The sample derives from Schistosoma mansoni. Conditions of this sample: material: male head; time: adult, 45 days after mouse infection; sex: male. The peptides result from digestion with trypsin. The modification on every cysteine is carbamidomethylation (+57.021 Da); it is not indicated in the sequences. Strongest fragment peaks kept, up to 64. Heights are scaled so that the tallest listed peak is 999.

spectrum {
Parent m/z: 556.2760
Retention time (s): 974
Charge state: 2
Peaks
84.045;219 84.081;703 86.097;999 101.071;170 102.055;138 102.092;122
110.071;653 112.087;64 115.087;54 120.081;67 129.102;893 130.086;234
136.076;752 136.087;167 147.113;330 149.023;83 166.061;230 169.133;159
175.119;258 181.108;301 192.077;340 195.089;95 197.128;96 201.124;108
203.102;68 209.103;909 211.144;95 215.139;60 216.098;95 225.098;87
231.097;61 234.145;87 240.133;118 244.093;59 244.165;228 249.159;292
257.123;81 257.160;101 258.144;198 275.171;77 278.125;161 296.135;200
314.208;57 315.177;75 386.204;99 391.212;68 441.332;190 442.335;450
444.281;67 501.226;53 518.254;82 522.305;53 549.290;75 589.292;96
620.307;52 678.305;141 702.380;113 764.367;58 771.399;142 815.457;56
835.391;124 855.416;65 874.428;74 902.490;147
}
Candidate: IYSQM[Oxidation]TQPK (confidence 99%)
Chemical formula: C48H78N12O16S
Matched intensity: 41%
Cleavages seen: 4 of 8
Protein: Putative nadh-plastoquinone oxidoreductase (G4V5Q1)
Organism: Schistosoma mansoni
Measured neutral mass: 1110.537 Da
Order taken from the database: I1-Y2, S3-Q4, M5-Q7
Peak labels: 147.113 (y1), 244.165 (y2), 620.307 (y5), 835.391 (y7), 129.102 (y1-H2O), 130.086 (y1-NH3), 771.399 (y7-CH4SO), 249.159 (a2), 84.045 (immonium Q-NH3), 84.081 (immonium K-NH3), 86.097 (immonium L/I), 101.071 (immonium Q), 136.076 (immonium Y)
Likely also present: AHSILANEQK, charge 2, m/z 555.80; its peaks: 209.103 (b2), 275.171 (y2), 296.135 (b3), 518.254 (y4), 522.305 (b5), 589.292 (y5), 702.380 (y6), 815.457 (y7), 902.490 (y8)